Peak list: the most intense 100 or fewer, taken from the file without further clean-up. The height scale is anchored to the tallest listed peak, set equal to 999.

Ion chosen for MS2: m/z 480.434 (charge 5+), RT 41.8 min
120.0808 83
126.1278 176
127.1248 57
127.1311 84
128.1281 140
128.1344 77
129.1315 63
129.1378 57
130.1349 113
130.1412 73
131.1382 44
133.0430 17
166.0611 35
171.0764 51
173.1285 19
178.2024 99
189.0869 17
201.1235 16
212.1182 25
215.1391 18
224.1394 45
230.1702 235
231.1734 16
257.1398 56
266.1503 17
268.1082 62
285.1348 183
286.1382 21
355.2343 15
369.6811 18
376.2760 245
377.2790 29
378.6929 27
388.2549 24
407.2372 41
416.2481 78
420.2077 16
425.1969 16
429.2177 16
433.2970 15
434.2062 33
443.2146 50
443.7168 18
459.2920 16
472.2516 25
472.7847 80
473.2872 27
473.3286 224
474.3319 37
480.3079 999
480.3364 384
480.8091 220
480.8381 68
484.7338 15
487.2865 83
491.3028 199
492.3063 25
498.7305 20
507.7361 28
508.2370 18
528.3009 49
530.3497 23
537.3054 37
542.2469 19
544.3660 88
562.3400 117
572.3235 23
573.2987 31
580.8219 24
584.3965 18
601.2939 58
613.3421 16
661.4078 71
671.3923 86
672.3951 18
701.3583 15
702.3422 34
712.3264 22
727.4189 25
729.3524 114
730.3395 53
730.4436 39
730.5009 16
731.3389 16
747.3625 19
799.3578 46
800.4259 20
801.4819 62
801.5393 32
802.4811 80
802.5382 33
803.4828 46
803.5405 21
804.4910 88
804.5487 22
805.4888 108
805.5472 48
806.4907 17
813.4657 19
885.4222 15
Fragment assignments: 376.2760 is y_1 | 491.3028 is y_2 | 562.3400 is y_3 | 661.4078 is y_4 | 285.1348 is b_2 | 378.6929 is b_6²⁺ | 885.4222 is b_7 | 443.2146 is b_7²⁺ | 507.7361 is b_8²⁺ | 434.2062 is b_7-H2O²⁺ | 498.7305 is b_8-H2O²⁺ | 257.1398 is a_2 | 286.1382 is internal-VAD | 472.2516 is internal-TVRD | 120.0808 is imm F | 133.0430 is imm C(cam) | 230.1702 is cleaved tag | 126.1278 is reporter | 127.1248 is reporter | 127.1311 is reporter | 128.1281 is reporter | 128.1344 is reporter | 129.1315 is reporter | 129.1378 is reporter | 130.1349 is reporter | 130.1412 is reporter | 131.1382 is reporter | 231.1734 is cleaved tag iso1 | 377.2790 is y_1 iso1 | 443.7168 is b_7²⁺ iso1 | 492.3063 is y_2 iso1 | 508.2370 is b_8²⁺ iso1
Suggested sequence: FHTVRDEEC[Carbamidomethyl]SELSM[Oxidation]VADK[TMT6plex]
Match confidence: 0.90
Modified residues: carbamidomethylation on C9, oxidation on M14 and a TMT 6/10/11-plex tag on K18
Monoisotopic mass: 2397.1144 Da
Cleavages seen: 8 of 17
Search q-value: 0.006

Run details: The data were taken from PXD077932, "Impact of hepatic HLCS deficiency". Biological source: Mus musculus. Recorded for this sample: run type: fraction series; material: liver; genotype: Hlcs floxed; time: 24 h fasted; tmt mix: eGFP-injected control and iCre-injected Hlcs liver knockout; fraction: 12. Proteolysis was carried out with trypsin. Precursors were fragmented using HCD; instrument: Orbitrap Fusion Lumos.